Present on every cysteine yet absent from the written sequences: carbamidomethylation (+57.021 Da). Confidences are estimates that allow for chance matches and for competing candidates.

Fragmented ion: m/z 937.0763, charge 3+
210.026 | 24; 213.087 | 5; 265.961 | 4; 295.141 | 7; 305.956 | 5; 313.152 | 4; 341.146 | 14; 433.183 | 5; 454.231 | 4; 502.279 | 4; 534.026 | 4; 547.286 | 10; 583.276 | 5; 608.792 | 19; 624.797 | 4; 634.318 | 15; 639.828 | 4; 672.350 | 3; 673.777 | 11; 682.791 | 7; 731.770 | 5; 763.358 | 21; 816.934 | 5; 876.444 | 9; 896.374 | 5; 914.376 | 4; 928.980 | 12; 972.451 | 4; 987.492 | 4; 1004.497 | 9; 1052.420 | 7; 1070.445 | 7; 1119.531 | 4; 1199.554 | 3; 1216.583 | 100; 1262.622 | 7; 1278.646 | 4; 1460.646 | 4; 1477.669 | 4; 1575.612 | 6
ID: unassigned
Measured neutral mass: 2808.207 Da

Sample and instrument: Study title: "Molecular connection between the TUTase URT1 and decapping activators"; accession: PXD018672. Source organism: Arabidopsis thaliana.